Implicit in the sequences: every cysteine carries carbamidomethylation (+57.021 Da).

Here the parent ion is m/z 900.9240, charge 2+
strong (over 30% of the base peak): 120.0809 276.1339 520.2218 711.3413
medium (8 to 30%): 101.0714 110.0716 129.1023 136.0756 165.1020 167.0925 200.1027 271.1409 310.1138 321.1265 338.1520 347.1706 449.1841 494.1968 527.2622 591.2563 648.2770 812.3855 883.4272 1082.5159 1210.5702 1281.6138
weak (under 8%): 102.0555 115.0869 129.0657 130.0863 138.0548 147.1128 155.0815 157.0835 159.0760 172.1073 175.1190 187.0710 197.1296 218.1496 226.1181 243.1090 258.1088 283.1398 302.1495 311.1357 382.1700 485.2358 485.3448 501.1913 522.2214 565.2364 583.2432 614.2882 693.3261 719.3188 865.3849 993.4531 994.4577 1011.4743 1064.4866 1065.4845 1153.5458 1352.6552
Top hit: (+42.01)-MFQAAGAAQATPSHDAKG
Probability: 99%
Other candidates: none found
Modifications: acetylation on the N-terminus | Calculated monoisotopic mass: 1799.8261 Da | Error: +4.1 ppm | Neutral mass: 1799.833 Da
Ion assignments: 120.0809 imm(F), 276.1339 int FQ, 711.3413 y7, 520.2218 b4, 449.1841 b3, 321.1265 b2, 200.1027 int QA, 648.2770 b6, 527.2622 y5, 1082.5159 y11, 101.0714 imm(Q), 347.1706 int FQA, 812.3855 y8, 271.1409 int QAA, 1210.5702 y13, 591.2563 b5, 110.0716 imm(H), 883.4272 y9, 1281.6138 y14, 994.4577 y10-17, 187.0710 int DA, 693.3261 y7-18, 1352.6552 y15, 614.2882 y6, 719.3188 b7, 1153.5458 y12, 1065.4845 y11-17, 159.0760 int DA-28, 172.1073 int QA-28, 129.0657 int AG, 1011.4743 y10

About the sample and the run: The sample material stems from Homo sapiens. Experimental condition: material: peripheral blood mononuclear cells; treatment: inflammatory stimulation plus dexamethasone; extract: nuclear proteins; method: Q Exactive LC-MS/MS. Note that fragmentation was by HCD.